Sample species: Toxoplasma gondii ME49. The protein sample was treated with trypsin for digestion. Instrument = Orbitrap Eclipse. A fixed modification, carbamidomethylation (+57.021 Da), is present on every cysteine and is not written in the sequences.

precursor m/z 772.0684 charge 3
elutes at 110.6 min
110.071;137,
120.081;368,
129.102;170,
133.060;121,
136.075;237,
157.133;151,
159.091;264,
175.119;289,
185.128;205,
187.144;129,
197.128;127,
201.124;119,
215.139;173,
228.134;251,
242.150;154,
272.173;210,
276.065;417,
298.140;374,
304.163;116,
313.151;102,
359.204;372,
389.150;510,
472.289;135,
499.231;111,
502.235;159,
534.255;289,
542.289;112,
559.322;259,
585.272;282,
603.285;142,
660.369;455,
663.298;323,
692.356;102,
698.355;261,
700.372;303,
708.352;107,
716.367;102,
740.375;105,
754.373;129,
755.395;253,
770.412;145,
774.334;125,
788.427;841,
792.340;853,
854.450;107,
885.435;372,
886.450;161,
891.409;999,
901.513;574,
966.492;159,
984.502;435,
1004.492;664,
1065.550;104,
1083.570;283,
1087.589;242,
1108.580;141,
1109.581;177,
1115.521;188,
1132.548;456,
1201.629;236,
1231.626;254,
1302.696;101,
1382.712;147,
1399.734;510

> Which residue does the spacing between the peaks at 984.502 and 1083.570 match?
The match is valine (V): gap 99.068, residue mass 99.068.

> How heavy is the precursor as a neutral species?
The neutral mass is 2313.183 Da, from (m/z − 1.00728) × 3.

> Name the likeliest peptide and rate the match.
- ALLTQDGGEVVVQLVEETEER, probability 99%

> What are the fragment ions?
157.133 a(2) | 175.119 y(1) | 185.128 b(2) | 304.163 y(2) | 534.255 y(4) | 663.298 y(5) | 774.334 y(6)-H2O | 792.340 y(6) | 885.435 b(9) | 891.409 y(7) | 966.492 b(10)-H2O | 984.502 b(10) | 1004.492 y(8) | 1083.570 b(11) | 1115.521 y(9)-NH3 | 1132.548 y(9) | 1231.626 y(10)
Probable second peptide in the scan: DCLLTIAQPTNWLQTSISPR, 3+, precursor 772.07. Ions: 272.173 y(2) | 276.065 b(2) | 359.204 y(3) | 389.150 b(3) | 472.289 y(4) | 502.235 b(4) | 559.322 y(5) | 603.285 b(5) | 660.369 y(6) | 716.367 b(6) | 788.427 y(7) | 901.513 y(8) | 1087.589 y(9) | 1399.734 y(12)